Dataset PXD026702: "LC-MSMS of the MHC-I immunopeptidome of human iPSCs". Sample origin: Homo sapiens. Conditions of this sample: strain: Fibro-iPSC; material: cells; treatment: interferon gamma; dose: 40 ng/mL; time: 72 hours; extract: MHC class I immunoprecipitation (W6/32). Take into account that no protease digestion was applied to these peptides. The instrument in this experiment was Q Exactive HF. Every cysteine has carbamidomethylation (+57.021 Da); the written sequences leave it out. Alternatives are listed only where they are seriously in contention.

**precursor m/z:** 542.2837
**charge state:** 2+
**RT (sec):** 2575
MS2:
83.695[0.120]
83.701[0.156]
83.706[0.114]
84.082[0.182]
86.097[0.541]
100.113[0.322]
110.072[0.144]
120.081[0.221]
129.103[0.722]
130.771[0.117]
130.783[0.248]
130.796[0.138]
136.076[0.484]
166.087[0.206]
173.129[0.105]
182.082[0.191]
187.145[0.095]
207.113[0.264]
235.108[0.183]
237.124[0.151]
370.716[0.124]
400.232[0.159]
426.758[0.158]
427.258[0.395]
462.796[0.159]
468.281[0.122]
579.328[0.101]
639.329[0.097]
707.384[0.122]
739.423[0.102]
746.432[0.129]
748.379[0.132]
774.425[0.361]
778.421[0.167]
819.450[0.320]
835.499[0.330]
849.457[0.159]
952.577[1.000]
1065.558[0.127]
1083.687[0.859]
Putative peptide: YAAAQLRQY
Estimated confidence: 0.99
Not ruled out: n/a
Modified residues: none
Chemical formula: C49H74N14O14
Monoisotopic mass: 1082.5509 Da
Backbone bonds with an ion: 6 of 8
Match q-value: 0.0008
Organism: Homo sapiens
Observed mass: 1082.553 Da
Order not shown by the fragments: Y1-A2, L6-R7
What each peak is: 182.08: y1; 579.33: y4; 707.38: y5; 778.42: y6; 849.46: y7; 235.11: b2; 774.43: b7; 207.11: a2; 746.43: a7; 86.10: L/I immonium; 136.08: Y immonium